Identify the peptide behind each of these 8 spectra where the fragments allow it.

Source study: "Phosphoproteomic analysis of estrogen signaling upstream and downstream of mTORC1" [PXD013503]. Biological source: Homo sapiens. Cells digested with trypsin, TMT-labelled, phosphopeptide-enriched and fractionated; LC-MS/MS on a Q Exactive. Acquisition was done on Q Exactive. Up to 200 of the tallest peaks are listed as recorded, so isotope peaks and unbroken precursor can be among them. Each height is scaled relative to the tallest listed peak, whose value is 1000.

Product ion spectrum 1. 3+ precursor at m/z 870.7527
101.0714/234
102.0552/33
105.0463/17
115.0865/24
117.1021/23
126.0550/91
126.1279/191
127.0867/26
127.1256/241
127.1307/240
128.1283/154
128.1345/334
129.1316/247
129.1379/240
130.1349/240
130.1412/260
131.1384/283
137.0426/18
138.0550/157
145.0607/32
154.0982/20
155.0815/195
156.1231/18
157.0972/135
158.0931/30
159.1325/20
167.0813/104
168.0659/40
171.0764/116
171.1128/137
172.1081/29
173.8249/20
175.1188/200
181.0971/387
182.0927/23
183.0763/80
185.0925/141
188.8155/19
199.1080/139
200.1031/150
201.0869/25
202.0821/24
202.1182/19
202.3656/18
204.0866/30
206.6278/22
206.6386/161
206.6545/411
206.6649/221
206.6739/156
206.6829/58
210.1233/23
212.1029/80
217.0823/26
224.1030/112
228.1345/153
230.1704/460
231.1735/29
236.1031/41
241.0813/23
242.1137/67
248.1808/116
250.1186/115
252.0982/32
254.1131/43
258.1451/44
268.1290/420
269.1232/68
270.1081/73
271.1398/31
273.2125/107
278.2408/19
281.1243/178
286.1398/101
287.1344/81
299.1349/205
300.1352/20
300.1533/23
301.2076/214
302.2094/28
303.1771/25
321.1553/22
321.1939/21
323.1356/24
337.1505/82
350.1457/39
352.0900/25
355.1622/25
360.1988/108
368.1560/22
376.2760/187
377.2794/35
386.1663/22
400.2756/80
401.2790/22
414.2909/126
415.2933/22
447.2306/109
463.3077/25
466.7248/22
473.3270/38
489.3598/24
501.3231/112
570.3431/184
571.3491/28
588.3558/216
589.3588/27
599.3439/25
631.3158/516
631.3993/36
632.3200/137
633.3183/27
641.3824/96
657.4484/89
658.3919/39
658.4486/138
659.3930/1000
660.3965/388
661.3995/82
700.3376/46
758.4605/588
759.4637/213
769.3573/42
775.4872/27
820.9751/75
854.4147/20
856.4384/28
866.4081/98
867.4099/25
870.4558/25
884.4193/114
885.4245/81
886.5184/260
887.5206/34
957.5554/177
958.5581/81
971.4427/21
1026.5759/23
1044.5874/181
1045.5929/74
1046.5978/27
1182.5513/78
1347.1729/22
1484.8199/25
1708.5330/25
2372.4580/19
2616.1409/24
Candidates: unassigned
Neutral mass: 2609.236 Da

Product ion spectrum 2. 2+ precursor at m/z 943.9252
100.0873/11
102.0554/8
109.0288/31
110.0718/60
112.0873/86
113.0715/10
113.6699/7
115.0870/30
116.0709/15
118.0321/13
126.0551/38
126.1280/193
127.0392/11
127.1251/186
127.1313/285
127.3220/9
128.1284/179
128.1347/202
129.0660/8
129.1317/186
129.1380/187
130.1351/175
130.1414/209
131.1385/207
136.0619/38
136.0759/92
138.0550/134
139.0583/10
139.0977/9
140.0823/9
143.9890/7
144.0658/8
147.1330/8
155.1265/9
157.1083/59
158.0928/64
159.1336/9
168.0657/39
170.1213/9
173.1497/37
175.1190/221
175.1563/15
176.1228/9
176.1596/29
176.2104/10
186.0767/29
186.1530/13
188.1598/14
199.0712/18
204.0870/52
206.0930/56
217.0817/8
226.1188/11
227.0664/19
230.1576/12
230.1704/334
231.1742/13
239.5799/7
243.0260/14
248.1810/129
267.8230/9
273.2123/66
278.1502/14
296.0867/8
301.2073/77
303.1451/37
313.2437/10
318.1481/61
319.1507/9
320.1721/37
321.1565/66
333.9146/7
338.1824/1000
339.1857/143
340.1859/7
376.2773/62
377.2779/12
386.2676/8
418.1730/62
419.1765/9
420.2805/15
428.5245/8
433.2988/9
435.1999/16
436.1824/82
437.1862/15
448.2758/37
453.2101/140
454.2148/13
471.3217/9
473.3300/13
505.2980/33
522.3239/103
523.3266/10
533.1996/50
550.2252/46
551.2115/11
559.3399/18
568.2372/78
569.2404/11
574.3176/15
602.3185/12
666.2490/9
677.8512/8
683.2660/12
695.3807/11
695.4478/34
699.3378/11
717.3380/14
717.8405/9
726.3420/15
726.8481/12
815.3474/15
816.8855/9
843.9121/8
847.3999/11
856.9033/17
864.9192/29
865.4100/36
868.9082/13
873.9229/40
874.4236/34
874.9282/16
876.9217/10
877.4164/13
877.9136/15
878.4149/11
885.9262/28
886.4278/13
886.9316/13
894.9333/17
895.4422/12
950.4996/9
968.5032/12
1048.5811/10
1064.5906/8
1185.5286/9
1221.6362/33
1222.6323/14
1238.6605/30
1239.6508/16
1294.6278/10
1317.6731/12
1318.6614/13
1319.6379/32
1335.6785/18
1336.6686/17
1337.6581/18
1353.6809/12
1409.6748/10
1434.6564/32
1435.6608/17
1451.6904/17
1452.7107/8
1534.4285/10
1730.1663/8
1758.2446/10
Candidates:
* (tmt)-AFGS(ph)GYRRDDDYR	confident
Share of listed intensity explained: 68%
Neutral mass: 1885.836 Da
Order not shown by the fragments: S4-R8
Fragment matches: R-NH3 immonium (112.0873), reporter (126.1280), reporter (127.1251), reporter (127.1313), reporter (128.1284), reporter (128.1347), reporter (129.1317), reporter (129.1380), reporter (130.1351), reporter (130.1414), reporter (131.1385), Y immonium (136.0759), y1-H2O (157.1083), y1-NH3 (158.0928), y1 (175.1190), y1+i (176.1228), tag ion (230.1704), tag ion+i (231.1742), a1 (273.2123), b1 (301.2073), y2-H2O (320.1721), y2-NH3 (321.1565), y2 (338.1824), y2+i (339.1857), y2+2i (340.1859), a2 (420.2805), y3-H2O (435.1999), y3-NH3 (436.1824), y3-NH3+i (437.1862), b2 (448.2758), y3 (453.2101), y3+i (454.2148), b3 (505.2980), y4-H2O (550.2252), y4-NH3 (551.2115), y4 (568.2372), y4+i (569.2404), b4-H3PO4 (574.3176), y5 (683.2660), b11-H3PO4²⁺ (726.3420), b11-H3PO4²⁺+i (726.8481), p-H3PO4²⁺ (894.9333), p-H3PO4²⁺+i (895.4422), b7-H3PO4 (950.4996), b9-H3PO4 (1221.6362), b9-H3PO4+i (1222.6323), b11-H3PO4 (1451.6904), b11-H3PO4+i (1452.7107)

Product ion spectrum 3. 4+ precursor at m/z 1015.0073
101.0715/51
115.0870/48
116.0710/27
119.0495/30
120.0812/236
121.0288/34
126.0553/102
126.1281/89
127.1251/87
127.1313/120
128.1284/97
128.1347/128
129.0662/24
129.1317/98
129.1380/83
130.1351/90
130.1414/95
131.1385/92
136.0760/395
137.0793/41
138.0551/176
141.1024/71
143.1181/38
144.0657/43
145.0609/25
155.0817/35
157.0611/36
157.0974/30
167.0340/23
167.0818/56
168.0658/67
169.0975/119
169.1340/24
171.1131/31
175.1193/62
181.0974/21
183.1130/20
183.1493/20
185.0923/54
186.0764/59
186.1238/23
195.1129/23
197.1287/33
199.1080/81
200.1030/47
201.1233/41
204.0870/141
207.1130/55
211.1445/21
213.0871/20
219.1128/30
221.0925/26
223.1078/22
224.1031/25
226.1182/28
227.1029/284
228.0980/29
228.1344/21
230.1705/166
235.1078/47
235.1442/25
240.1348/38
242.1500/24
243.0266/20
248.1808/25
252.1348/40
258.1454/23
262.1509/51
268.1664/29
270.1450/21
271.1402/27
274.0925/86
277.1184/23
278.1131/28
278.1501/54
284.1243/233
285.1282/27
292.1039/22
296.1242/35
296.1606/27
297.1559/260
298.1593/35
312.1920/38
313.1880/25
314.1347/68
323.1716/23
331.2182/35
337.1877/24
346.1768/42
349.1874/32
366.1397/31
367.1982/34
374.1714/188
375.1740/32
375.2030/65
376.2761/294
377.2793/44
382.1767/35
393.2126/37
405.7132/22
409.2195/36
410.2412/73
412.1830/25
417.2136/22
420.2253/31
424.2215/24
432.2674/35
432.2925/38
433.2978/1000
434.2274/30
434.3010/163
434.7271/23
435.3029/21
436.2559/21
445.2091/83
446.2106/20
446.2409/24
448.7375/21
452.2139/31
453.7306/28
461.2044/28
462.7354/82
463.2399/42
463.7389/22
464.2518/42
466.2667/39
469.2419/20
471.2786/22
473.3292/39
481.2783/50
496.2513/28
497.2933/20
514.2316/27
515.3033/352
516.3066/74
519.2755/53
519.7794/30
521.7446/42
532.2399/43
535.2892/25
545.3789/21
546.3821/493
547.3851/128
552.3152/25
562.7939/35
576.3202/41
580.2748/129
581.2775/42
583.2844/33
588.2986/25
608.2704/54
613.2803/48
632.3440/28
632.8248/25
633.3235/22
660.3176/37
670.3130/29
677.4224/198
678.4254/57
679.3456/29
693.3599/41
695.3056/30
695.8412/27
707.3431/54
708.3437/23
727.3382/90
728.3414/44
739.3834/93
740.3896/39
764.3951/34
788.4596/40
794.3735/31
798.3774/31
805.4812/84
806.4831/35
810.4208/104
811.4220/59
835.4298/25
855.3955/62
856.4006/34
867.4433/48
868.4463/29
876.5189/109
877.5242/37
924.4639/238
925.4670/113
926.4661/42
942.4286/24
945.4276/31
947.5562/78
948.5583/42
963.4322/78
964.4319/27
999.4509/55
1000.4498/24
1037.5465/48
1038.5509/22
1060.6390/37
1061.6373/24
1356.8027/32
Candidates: unknown
Neutral mass: 4056.000 Da

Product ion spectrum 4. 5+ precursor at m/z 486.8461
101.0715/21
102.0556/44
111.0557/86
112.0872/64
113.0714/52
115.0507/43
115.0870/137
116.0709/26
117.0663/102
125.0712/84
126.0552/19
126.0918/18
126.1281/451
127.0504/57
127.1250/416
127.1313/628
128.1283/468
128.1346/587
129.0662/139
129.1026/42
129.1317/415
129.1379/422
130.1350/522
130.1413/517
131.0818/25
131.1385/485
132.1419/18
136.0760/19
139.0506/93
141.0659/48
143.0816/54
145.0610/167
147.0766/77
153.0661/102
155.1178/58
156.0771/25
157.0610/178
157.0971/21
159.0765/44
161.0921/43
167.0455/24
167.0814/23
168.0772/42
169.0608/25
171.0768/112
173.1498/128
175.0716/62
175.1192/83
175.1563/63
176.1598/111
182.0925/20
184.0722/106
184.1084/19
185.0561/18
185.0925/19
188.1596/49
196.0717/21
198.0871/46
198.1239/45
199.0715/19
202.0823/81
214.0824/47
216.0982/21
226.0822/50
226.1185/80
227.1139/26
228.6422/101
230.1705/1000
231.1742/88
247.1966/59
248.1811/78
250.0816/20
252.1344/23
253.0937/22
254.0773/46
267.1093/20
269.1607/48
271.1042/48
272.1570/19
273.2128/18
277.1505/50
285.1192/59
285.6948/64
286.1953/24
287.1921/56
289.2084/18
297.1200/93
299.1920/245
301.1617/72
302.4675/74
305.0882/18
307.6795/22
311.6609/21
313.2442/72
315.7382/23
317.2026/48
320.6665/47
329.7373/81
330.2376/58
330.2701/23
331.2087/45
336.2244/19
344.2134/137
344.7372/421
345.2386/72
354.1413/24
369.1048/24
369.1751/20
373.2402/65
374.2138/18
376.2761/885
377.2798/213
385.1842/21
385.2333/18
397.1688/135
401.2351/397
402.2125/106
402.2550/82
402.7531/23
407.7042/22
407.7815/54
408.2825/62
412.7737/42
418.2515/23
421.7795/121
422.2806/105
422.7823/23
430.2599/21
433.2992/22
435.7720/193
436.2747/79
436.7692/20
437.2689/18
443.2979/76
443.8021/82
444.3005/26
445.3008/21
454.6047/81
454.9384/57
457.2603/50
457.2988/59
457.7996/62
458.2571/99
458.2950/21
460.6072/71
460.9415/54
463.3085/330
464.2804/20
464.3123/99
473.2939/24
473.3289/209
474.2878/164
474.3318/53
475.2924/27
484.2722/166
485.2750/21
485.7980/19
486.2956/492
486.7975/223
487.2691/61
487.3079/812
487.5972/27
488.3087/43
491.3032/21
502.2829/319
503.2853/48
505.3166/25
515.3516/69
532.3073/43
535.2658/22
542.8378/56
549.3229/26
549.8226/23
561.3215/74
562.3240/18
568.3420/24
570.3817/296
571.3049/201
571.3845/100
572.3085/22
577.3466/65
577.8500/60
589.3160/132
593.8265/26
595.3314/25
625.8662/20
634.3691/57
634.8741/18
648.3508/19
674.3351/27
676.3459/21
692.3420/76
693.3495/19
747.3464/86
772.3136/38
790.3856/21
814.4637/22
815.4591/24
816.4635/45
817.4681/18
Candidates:
* (tmt)-GGGTSSGGSSTNS(ph)LTGSRPPK(tmt)	likely
* (tmt)-GGGTSSGGS(ph)STNSLTGSRPPK(tmt)	unlikely
* (tmt)-GGGTSSGGSSTNSLT(ph)GSRPPK(tmt)	unlikely
* (tmt)-GGGTSSGGSS(ph)TNSLTGSRPPK(tmt)	unlikely
These differ only in where the modification sits.
Neutral mass: 2429.194 Da
Fragment matches (top candidate): R-NH3 immonium (112.0872), reporter (126.1281), reporter (127.1250), reporter (127.1313), reporter (128.1283), reporter (128.1346), reporter (129.1317), reporter (129.1379), reporter (130.1350), reporter (130.1413), reporter (131.1385), reporter+i (132.1419), int. SGG-H2O (184.0722), int. GGT-H2O (198.0871), int. SGG (202.0823), int. GGT (216.0982), tag ion (230.1705), tag ion+i (231.1742), int. LTG (272.1570), y3²⁺ (285.6948), y3²⁺+i (286.1953), b1 (287.1921), int. GSR (301.1617), b2 (344.2134), a3 (373.2402), y1 (376.2761), y1+i (377.2798), b3 (401.2351), int. TGSR (402.2125), y6²⁺ (435.7720), y6²⁺+i (436.2747), y6²⁺+2i (436.7692), y6²⁺+3i (437.2689), y2 (473.3289), a4 (474.2878), y2+i (474.3318), a4+i (475.2924), b4-H2O (484.2722), b4-H2O+i (485.2750), b4 (502.2829), b4+i (503.2853), y8²⁺ (542.8378), a5 (561.3215), a5+i (562.3240), y3 (570.3817), b5-H2O (571.3049), y3+i (571.3845), b5-H2O+i (572.3085), y9-H3PO4²⁺ (577.3466), y9-H3PO4²⁺+i (577.8500), b5 (589.3160), y10-H3PO4²⁺ (634.3691), y10-H3PO4²⁺+i (634.8741), a6 (648.3508), b6 (676.3459), b8 (790.3856)

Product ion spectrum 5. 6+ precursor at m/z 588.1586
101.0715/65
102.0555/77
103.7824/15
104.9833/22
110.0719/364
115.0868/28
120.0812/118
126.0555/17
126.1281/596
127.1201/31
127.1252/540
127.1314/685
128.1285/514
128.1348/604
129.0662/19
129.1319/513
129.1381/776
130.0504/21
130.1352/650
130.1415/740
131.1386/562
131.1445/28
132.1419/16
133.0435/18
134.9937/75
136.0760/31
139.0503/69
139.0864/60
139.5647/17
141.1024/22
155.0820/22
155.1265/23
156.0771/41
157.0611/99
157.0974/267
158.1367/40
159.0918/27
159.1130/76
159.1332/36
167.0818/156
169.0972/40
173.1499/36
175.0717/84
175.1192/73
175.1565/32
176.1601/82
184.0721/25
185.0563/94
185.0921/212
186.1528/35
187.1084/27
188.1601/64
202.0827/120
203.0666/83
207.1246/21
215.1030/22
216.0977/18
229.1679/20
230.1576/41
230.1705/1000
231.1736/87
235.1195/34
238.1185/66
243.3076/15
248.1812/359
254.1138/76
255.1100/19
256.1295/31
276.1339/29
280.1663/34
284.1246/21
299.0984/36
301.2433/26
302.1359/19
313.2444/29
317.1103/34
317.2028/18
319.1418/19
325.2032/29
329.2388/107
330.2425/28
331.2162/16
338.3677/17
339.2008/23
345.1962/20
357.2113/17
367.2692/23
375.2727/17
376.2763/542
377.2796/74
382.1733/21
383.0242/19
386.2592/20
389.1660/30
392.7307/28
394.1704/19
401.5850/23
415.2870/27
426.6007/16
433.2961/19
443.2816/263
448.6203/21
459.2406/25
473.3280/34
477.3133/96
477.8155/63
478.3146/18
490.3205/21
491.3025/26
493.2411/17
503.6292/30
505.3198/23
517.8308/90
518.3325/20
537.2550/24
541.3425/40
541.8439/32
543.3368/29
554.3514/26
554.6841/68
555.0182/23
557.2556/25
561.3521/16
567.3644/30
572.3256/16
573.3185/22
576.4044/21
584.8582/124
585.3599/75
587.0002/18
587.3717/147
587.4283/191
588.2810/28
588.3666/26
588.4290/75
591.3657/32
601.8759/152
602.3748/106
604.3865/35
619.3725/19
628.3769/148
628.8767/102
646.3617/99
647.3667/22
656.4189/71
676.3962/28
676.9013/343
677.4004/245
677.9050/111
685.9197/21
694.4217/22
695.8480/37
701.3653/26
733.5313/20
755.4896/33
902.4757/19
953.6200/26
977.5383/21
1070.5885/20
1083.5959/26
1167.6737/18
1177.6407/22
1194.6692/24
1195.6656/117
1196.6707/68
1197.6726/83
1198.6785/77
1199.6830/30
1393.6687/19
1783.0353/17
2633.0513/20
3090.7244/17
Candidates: unknown
Neutral mass: 3522.908 Da

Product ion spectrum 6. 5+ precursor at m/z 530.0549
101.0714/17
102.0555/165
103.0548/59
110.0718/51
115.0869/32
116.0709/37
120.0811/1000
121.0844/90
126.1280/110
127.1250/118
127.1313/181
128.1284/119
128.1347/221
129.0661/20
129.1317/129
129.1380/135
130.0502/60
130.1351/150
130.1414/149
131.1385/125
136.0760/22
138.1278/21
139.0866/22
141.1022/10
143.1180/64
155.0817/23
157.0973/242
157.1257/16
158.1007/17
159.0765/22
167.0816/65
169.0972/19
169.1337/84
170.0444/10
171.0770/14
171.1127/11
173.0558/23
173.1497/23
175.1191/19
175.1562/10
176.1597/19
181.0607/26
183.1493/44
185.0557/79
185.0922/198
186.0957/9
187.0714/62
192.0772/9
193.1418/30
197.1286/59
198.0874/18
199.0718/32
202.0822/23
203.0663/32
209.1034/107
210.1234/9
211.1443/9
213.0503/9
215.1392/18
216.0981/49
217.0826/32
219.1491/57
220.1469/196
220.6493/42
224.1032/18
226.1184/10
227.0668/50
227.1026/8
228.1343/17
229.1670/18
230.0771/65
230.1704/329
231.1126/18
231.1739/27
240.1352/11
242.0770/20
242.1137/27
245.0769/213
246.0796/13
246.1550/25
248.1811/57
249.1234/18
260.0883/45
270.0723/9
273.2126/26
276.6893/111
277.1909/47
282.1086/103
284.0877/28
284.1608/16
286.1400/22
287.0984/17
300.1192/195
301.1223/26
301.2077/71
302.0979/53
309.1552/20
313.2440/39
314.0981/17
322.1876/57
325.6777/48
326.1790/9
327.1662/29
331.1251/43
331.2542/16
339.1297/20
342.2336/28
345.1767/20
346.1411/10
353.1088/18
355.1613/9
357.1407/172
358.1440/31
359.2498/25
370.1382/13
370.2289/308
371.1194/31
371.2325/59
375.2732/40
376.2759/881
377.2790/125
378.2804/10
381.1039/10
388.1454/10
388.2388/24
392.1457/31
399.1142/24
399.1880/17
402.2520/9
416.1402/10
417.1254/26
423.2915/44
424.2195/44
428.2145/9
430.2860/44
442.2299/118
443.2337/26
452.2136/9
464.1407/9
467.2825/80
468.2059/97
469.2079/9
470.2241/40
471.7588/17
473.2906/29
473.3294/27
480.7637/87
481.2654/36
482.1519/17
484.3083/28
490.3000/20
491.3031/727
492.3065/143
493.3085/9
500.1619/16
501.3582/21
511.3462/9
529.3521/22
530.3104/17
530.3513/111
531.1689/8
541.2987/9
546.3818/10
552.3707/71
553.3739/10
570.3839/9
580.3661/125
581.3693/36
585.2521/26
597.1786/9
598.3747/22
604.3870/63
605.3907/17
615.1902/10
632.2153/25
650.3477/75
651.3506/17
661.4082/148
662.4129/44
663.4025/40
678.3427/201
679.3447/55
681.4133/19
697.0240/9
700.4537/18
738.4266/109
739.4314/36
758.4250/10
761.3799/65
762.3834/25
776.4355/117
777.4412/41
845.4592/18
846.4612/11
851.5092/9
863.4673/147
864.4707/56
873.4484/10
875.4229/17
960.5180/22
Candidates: unknown
Neutral mass: 2645.238 Da

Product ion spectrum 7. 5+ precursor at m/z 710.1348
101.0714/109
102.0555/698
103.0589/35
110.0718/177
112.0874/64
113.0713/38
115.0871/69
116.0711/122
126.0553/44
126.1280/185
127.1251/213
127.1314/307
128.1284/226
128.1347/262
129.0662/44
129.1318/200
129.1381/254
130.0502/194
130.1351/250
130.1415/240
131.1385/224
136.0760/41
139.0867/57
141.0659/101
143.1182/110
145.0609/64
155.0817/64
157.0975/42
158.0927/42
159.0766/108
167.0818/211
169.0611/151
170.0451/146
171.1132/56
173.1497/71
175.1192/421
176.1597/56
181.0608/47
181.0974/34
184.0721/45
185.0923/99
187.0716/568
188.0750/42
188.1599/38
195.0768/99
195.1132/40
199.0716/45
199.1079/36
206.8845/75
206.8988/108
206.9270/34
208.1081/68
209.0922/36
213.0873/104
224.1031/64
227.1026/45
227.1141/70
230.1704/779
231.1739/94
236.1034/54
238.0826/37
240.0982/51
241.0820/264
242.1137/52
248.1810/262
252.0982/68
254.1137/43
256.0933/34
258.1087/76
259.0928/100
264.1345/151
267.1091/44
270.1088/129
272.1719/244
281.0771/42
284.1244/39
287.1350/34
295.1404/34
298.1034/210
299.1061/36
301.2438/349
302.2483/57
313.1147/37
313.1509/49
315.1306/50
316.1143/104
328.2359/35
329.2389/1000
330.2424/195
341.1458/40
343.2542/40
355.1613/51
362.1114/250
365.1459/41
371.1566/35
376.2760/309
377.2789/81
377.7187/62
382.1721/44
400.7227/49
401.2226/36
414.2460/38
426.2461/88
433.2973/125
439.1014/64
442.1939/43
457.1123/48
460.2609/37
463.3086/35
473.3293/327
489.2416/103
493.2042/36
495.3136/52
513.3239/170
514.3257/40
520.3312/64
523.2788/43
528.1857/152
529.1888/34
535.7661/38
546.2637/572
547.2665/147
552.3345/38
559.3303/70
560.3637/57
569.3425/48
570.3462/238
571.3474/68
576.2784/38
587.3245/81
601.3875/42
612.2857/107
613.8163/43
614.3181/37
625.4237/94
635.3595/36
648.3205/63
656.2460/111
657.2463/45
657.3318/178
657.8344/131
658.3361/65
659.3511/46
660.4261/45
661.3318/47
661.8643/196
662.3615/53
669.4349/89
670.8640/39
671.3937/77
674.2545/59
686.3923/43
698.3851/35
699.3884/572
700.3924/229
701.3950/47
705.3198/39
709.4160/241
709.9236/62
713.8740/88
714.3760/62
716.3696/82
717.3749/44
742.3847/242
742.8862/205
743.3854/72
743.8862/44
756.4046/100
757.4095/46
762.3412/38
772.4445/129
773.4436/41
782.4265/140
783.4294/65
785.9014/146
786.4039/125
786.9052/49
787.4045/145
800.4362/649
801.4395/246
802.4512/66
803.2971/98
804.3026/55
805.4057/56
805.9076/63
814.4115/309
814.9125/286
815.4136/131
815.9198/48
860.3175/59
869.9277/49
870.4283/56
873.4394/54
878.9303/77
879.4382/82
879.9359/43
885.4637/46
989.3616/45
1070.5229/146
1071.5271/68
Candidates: no reliable match
Neutral mass: 3545.638 Da

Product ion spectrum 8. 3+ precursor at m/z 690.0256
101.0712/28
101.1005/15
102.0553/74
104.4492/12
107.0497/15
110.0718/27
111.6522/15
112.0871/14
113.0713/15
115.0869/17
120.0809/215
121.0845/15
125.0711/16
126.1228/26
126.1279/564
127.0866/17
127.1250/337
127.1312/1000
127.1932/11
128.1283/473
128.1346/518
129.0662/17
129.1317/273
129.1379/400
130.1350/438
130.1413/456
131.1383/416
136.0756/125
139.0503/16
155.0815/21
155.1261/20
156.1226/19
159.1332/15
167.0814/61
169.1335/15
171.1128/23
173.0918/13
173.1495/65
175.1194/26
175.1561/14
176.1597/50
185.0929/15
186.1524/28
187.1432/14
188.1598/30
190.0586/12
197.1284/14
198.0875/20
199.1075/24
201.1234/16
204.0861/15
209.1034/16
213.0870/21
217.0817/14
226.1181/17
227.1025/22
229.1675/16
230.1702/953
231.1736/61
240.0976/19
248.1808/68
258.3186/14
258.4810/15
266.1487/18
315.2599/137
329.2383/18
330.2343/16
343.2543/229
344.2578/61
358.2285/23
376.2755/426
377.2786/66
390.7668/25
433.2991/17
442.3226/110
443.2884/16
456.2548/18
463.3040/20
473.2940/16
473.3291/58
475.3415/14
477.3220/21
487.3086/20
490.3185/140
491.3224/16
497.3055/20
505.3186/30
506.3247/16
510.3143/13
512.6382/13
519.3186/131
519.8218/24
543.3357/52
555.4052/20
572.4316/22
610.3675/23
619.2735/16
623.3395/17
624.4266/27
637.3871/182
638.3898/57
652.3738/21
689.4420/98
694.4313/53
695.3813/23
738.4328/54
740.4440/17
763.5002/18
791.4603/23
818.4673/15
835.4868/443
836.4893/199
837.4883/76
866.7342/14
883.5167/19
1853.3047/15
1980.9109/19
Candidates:
* (tmt)-IVIS(ph)RSTS(ph)PTFNK(tmt)	likely
* (tmt)-IVIS(ph)RS(ph)TSPTFNK(tmt)	unlikely
* (tmt)-IVISRST(ph)S(ph)PTFNK(tmt)	unlikely
* (tmt)-IVIS(ph)RST(ph)SPTFNK(tmt)	unlikely
These differ only in where the modification sits.
Neutral mass: 2067.055 Da
Fragment matches (top candidate): R-NH3 immonium (112.0871), F immonium (120.0809), F immonium+i (121.0845), reporter (126.1228), reporter (126.1279), reporter (127.1250), reporter (127.1312), reporter (128.1283), reporter (128.1346), reporter (129.1317), reporter (129.1379), reporter (130.1350), reporter (130.1413), reporter (131.1383), int. PT-CO (171.1128), int. PT (199.1075), tag ion (230.1702), tag ion+i (231.1736), a1 (315.2599), b1 (343.2543), b1+i (344.2578), y1 (376.2755), y1+i (377.2786), b5-H3PO4²⁺ (390.7668), b2 (442.3226), y2-NH3 (473.2940), y2 (490.3185), y2+i (491.3224), b3 (555.4052), b4-H3PO4 (624.4266), y3 (637.3871), y3+i (638.3898), y4 (738.4328), y5-NH3 (818.4673), y5 (835.4868), y5+i (836.4893), y5+2i (837.4883)